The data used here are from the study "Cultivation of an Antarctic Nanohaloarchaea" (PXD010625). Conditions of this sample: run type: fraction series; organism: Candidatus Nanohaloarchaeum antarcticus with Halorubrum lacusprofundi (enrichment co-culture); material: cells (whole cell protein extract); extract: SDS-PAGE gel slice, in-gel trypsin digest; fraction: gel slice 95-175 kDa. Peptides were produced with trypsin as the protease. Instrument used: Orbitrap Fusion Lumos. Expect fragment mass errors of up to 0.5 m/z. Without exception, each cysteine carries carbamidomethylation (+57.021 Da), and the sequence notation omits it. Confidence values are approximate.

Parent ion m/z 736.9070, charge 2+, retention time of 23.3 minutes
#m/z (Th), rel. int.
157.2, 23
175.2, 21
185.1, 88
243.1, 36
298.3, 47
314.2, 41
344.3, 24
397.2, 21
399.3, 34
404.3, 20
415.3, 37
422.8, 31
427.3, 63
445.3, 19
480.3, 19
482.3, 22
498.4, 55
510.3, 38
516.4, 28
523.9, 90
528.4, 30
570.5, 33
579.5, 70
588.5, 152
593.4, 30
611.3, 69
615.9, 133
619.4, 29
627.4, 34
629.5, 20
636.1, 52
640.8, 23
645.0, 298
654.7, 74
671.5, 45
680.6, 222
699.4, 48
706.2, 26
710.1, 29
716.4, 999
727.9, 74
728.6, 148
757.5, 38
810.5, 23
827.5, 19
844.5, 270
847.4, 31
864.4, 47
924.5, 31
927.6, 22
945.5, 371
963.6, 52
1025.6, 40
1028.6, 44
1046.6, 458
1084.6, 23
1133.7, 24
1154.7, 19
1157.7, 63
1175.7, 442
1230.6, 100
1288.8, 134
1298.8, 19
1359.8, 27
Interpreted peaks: {"y1 +R": 175.2, "y3 +TQ": 404.3, "y5 +TN": 619.4, "y6 +P": 716.4, "y7 +K": 844.5, "y7++": 422.8, "y8 +T": 945.5, "y9 +T": 1046.6, "y9++": 523.9, "y10 +E": 1175.7, "y10++": 588.5, "y11 +I": 1288.8, "y11++": 645.0, "y12 +A": 1359.8, "y12++": 680.6, "b2 +IA": 185.1, "b3 +I": 298.3, "b4 +E": 427.3, "b5 +T": 528.4, "b6 +T": 629.5, "b7 +K": 757.5, "b12": 1298.8, "y6-NH3": 699.4, "y7-NH3": 827.5, "y9-H2O": 1028.6, "y10-H2O": 1157.7, "b5-H2O": 510.3, "b6-H2O": 611.3, "a4": 399.3}
Candidates, best first: {"IAIETTKPTNTQR": "99%"}
Elemental formula: C62H109N19O22 | Calculated mass: 1471.7995 Da | Mass error: -0.0 ppm | Neutral mass: 1471.799 Da